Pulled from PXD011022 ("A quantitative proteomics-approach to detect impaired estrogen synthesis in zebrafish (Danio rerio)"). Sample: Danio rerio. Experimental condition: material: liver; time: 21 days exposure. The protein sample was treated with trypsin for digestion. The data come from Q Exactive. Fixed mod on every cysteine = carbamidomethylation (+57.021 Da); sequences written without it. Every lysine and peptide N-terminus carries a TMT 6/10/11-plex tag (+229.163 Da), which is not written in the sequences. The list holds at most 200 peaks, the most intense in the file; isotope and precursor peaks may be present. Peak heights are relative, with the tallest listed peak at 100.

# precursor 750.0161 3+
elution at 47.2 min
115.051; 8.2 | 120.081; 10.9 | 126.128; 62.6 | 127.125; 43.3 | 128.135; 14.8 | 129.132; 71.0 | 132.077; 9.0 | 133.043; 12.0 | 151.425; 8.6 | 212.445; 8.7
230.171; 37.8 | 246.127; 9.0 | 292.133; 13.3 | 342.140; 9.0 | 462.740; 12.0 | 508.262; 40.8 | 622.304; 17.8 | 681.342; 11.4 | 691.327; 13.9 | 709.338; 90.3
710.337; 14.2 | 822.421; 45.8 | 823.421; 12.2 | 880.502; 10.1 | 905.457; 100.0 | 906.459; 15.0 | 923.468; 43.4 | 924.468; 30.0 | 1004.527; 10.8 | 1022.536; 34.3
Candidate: YDNSLTVVSNASCTTNCL, 90%
Modifications: only the fixed ones | Formula: C89[13C]4H151N24[15N]O35S2 | Theoretical neutral mass: 2247.0350 Da | Backbone bonds with an ion: 7 of 17 | Species: Danio rerio | Neutral mass: 2247.026 Da | Cleavage: one end was not made by the enzyme | Order not fixed by the main ion series: Y1-D2, V8-N16, C17-L18
Peak assignments:
126.128: reporter
127.125: reporter
128.135: reporter
129.132: reporter
133.043: imm C(cam)
230.171: cleaved tag
292.133: y2
508.262: b2
622.304: b3
681.342: a4
691.327: b4-H2O
709.338: b4
710.337: b4 isotope
822.421: b5
823.421: b5 isotope
905.457: b6-H2O
906.459: b6-H2O isotope
923.468: b6
924.468: b6 isotope
1004.527: b7-H2O
1022.536: b7